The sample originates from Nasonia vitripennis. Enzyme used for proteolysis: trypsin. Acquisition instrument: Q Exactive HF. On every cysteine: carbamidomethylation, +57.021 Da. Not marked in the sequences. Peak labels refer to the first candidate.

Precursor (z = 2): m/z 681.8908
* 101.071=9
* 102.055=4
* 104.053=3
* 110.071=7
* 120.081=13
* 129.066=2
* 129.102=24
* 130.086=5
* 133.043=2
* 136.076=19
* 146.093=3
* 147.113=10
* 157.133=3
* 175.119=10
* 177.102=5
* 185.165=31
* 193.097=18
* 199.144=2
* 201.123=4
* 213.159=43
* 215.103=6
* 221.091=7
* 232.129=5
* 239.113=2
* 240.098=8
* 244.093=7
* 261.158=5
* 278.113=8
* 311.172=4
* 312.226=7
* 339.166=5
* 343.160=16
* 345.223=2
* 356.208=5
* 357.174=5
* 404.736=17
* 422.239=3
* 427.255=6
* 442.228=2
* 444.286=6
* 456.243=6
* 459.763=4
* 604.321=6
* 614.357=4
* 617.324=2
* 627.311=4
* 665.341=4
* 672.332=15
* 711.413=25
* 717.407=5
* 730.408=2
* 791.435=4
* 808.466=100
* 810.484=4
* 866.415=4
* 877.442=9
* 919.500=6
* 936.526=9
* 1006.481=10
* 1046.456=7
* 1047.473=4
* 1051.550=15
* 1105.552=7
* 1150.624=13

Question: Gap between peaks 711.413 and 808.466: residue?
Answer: Between the peaks lies a gap of 97.053, matching proline (P), for which the residue mass is 97.053.

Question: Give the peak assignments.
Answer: 175.119 (y1 +R), 614.357 (y5), 711.413 (y6 +P), 356.208 (y6^2), 808.466 (y7 +P), 404.736 (y7^2), 936.526 (y8 +Q), 1051.550 (y9 +D), 1150.624 (y10 +V), 213.159 (b2 +IV), 312.226 (b3 +V), 427.255 (b4 +D), 791.435 (y7-NH3), 919.500 (y8-NH3), 459.763 (y8-H2O^2), 185.165 (a2), 199.144 (internal VV), 215.103 (internal VD), 244.093 (internal DQ), 343.160 (internal VDQ), 442.228 (internal VVDQ), 101.071 (imm. Q)

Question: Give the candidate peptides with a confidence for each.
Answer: IVVDQPPPTQLR (99%)

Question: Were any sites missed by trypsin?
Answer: Missed cleavages: none.